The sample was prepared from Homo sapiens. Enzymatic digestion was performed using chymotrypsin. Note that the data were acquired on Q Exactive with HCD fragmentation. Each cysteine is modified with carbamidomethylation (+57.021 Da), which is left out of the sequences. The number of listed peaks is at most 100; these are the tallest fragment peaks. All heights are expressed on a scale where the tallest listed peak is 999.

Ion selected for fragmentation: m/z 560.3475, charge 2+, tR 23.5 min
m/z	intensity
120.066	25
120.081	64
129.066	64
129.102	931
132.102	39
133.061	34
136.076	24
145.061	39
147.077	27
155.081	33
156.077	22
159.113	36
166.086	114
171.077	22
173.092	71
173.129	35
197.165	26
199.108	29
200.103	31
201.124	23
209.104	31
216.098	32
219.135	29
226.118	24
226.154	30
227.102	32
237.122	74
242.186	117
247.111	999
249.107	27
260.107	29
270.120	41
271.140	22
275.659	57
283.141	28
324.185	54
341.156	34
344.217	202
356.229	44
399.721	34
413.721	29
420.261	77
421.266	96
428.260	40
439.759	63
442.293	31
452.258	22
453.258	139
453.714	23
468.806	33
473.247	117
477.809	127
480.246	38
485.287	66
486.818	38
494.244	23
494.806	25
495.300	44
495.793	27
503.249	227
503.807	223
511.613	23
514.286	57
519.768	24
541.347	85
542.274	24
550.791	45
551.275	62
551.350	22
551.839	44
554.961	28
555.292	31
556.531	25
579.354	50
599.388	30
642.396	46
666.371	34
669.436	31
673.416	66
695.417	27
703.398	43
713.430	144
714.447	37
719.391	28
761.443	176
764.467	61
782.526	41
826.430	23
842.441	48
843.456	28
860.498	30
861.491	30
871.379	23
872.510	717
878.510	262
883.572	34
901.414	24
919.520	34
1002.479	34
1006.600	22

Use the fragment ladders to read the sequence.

Precursor m/z = 560.3475, charge = 2+, neutral mass = 1118.680 Da.

With water plus a proton (19.018) as the starting point, the y ladder from the C-terminus reads:
y1 166.086: +147.068 = F
y2 237.122: +71.036 = A
y? 579.354: +342.232 = an unread stretch
y? 764.467: +185.113 = a gap that fits G + K (order open)
y? 878.510: +114.043 = N
y? 1006.600: +128.090 = K
From the last y ion up to MH+: 113.09 = L/I

Take a proton (1.007) as the start and read the b series from the N-terminus:
b2 242.186: +241.179 = a gap that fits K + L/I (order open)
b3 356.229: +114.043 = N
b5 541.347: +185.118 = a gap that fits G + K (order open)
b6 669.436: +128.089 = K
b7 782.526: +113.090 = L/I
b8 883.572: +101.046 = T
MH+ minus water minus the last b ion: 218.11 = a gap that fits A + F (order open)

Sequence with mass gaps: LKN<185.118>KLTAF. Leu and Ile weigh the same, so both are written L.

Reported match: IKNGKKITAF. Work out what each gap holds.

185.118 = GK (calculated 185.116)
Peptide mass: 1118.681 Da (calculated).

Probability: 99%
Fragment matches: 878.510 y8, 503.807 y9^2, 477.809 b9^2, 242.186 b2, 166.086 y1, 541.347 b5, 237.122 y2, 120.081 immonium F, 439.759 y8^2, 764.467 y7, 579.354 y5, 551.839 precursor-NH3^2, 356.229 b3, 782.526 b7, 428.260 int. KNGK, 883.572 b8, 468.806 b9-H2O^2, 669.436 b6, 442.293 b8^2, 860.498 y8-H2O, 861.491 y8-NH3, 494.806 y9-H2O^2, 1006.600 y9